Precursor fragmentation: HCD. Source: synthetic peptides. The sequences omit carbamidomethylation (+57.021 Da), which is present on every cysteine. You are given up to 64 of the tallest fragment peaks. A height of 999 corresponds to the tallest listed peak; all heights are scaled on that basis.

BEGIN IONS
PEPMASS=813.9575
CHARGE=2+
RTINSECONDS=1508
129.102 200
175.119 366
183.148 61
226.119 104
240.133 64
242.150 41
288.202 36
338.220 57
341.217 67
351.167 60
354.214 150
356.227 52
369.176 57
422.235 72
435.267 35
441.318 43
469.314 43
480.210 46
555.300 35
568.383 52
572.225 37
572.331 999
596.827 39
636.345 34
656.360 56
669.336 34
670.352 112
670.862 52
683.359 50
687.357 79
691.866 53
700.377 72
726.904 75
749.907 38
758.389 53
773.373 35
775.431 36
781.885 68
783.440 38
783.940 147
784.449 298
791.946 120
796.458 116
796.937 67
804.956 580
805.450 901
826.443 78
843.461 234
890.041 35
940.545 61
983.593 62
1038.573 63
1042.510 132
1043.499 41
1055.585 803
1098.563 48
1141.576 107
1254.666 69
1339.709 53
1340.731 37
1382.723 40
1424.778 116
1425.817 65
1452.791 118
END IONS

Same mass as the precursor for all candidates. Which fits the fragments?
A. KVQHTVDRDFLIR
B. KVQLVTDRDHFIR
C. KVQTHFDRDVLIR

Choose B, KVQLVTDRDHFIR.

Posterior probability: 99%
Ions assigned: y1 = 175.12, y2 = 288.20, y3 = 435.27, y4 = 572.33, y5 = 687.36, y6 = 843.46, y6^2+ = 422.24, y10^2+ = 636.35, y11^2+ = 700.38, y12^2+ = 749.91, b3 = 356.23, b4 = 469.31, b5 = 568.38, b7 = 784.45, b8 = 940.55, b9 = 1055.59, b10^2+ = 596.83, b11 = 1339.71, b11^2+ = 670.35, b12 = 1452.79, b12^2+ = 726.90, y4-NH3 = 555.30, y6-NH3 = 826.44, y8-NH3 = 1042.51, y9-NH3 = 1141.58, y10-NH3 = 1254.67, y11-NH3 = 1382.72, y11-NH3^2+ = 691.87, b3-H2O = 338.22, b9-NH3 = 1038.57, a4 = 441.32, precursor-H2O^2+ = 804.96, precursor-NH3^2+ = 805.45, int(QL) = 242.15, int(VQL) = 341.22